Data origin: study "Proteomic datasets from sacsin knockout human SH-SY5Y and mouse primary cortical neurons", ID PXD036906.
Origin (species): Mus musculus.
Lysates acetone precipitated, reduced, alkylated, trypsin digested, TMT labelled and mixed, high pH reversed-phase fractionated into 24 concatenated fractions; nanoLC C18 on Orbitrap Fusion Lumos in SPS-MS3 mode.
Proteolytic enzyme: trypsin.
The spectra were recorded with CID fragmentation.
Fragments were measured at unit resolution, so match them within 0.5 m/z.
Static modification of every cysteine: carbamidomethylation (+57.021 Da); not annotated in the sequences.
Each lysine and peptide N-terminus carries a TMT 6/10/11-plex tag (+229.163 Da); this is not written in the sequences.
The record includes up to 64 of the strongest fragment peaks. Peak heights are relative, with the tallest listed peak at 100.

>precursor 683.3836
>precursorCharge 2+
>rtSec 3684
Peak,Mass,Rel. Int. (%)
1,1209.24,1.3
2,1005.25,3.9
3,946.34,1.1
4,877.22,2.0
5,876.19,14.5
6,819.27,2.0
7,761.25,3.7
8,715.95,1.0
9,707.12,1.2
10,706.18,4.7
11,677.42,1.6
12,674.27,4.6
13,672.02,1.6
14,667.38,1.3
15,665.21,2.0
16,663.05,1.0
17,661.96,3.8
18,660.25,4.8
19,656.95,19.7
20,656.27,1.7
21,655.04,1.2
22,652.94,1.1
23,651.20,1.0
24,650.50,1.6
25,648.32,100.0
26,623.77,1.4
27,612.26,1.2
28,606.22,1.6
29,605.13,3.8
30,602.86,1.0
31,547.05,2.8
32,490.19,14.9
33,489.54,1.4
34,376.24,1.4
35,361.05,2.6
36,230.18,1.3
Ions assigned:
m/z 761.25: y4-H2O
m/z 490.19: y2 or b2
m/z 876.19: y5 or b5
m/z 674.27: p-H2O 2+
Assignment: FLPCENK
Est. probability: 0.60
Next best: anything else (0.40)
Measured neutral mass: 1364.753 Da